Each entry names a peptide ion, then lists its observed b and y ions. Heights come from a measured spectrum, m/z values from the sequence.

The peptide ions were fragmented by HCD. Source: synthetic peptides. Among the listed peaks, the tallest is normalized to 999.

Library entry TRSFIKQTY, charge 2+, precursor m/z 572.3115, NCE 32
182.0812:522 y1
258.1561:87 b2
283.1288:662 y2
303.1739:5 b5++
345.1881:49 b3
367.2214:33 b6++
411.1874:84 y3
431.2507:739 b7++
481.7745:622 b8++
492.2565:253 b4
521.7877:10 y8++
539.2824:130 y4
605.3406:892 b5
652.3665:15 y5
733.4355:999 b6
799.4349:9 y6
861.4941:291 b7
886.4669:12 y7
962.5418:10 b8

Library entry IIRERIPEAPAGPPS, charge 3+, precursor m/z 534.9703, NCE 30
106.0499:1 y1
203.1026:38 y2
300.1554:55 y3
334.7137:1 b5++
357.1768:5 y4
383.2765:1 b3
504.3035:9 b8++
512.3191:1 b4
539.8220:50 b9++
588.3484:3 b10++
623.8669:50 b11++
652.3777:999 b12++
700.9041:48 b13++
781.5043:1 b6

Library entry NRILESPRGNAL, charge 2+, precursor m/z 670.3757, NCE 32
132.1019:53 y1
203.1390:79 y2
271.1513:380 b2
384.2354:111 b3
483.7776:432 b8++
497.3195:178 b4
512.2883:47 b9++
569.3098:142 b10++
604.8284:250 b11++
613.3542:118 y11++
626.3621:825 b5
627.3573:403 y6
713.3940:448 b6
714.3893:999 y7
843.4319:489 y8
956.5160:714 y9
1069.6000:841 y10
1208.6494:35 b11

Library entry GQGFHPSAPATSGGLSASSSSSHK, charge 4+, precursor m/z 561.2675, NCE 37
147.1128:66 y1
186.0873:280 b2
243.1088:73 b3
284.1717:262 y2
316.6536:63 y6++
360.1696:157 y7++
371.2037:131 y3
395.6881:68 y8++
439.2041:149 y9++
440.2090:106 b9++
458.2358:147 y4
524.2569:56 y11++
526.2514:70 b11++
527.2361:250 b5
540.2604:29 y18+++
545.2678:339 y5
552.7676:99 y12++
596.2836:107 y13++
598.2782:101 b13++
624.2889:35 b6
632.2998:545 y6
646.8075:35 y14++
667.3204:53 y21+++
682.3260:29 y15++
683.3309:41 b15++
711.3209:46 b7
719.3318:999 y7
730.8524:88 y16++
762.3655:121 b17++
782.3580:398 b8
790.3690:559 y8
877.4010:999 y9
879.4108:88 b9
950.4479:169 b10
990.4850:57 y10
1047.5065:103 y11
1051.4956:32 b11
1104.5280:124 y12
1191.5601:85 y13
1252.5706:35 b14

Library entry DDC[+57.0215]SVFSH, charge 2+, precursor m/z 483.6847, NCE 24
156.0768:463 y1
231.0612:425 b2
243.1088:336 y2
368.6578:699 y6++
390.1772:695 y3
391.0918:300 b3
426.1713:74 y7++
478.1238:50 b4
489.2456:461 y4
576.2776:999 y5
577.1923:19 b5
736.3083:687 y6

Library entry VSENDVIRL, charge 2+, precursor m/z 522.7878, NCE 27
132.1019:33 y1
187.1077:399 b2
288.2030:338 y2
316.1503:27 b3
365.2163:19 y6++
401.2871:442 y3
429.7376:56 y7++
457.2405:55 b8++
473.2536:122 y8++
500.3555:287 y4
545.2202:75 b5
615.3824:307 y5
644.2886:21 b6
729.4254:666 y6
757.3727:8 b7
858.4680:735 y7
913.4738:8 b8
945.5000:999 y8

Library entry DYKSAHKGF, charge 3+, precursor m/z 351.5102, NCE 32
166.0863:522 y1
223.1077:293 y2
244.6344:260 y4++
323.6690:274 y6++
351.2027:999 y3
387.7165:438 y7++
488.2616:601 y4
559.2987:284 y5
646.3307:715 y6

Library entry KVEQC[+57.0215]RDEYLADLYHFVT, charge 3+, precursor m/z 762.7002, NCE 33
110.0706:999 immonium H
120.0655:56 y1
228.1707:43 b2
357.2133:31 b3
458.7189:35 b7++
503.2613:60 y4
523.2402:44 b8++
604.7719:70 b9++
661.3139:68 b10++
696.8325:47 b11++
743.3484:15 y12++
754.3459:327 b12++
810.8879:312 b13++
892.4196:283 b14++
960.9491:65 b15++
965.4727:17 y8
1029.9650:22 y16++
1045.4731:11 b8

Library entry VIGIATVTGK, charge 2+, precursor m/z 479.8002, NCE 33
147.1128:116 y1
204.1343:68 y2
213.1598:230 b2
270.1812:148 b3
305.1819:259 y3
404.2504:92 y4
505.2980:147 y5
576.3351:286 y6
689.4192:63 y7
746.4407:999 y8
859.5247:115 y9

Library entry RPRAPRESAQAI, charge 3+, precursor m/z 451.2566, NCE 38
132.1019:918 y1
203.1390:320 y2
205.6348:160 b3++
241.1533:44 b4++
254.1611:113 b2
367.7303:141 b6++
432.2516:124 b7++
475.7676:159 b8++
511.2861:999 b9++
575.3154:874 b10++
598.3307:92 y11++
610.8340:86 b11++
871.4632:53 y8
942.5003:51 y9

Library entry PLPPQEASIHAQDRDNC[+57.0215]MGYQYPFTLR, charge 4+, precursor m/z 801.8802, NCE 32
175.1190:201 y1
211.1441:452 b2
288.2030:47 y2
308.1969:49 b3
317.1896:214 y5++
389.2507:57 y3
398.7213:42 y6++
536.3191:85 y4
633.3719:999 y5
796.4352:468 y6
924.4938:238 y7
965.4472:49 b17++
966.4413:367 y24+++
998.7922:795 y25+++
1067.9753:123 y17++
1087.5571:71 y8
1136.5048:106 y18++
1144.5786:120 y9
1236.5627:84 y20++
1336.6027:58 y22++

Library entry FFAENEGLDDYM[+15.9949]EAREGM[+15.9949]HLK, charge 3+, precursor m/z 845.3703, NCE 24
147.1128:50 y1
295.1441:626 b2
366.1812:193 b3
495.2238:67 b4
698.8210:127 y11++
738.3093:138 b6
756.3345:90 y12++
813.8480:465 y13++
870.3900:152 y14++
898.9008:969 y15++
963.4221:346 y16++
1020.4435:608 y17++
1084.9648:434 y18++
1120.4834:999 y19++
1194.0176:88 y20++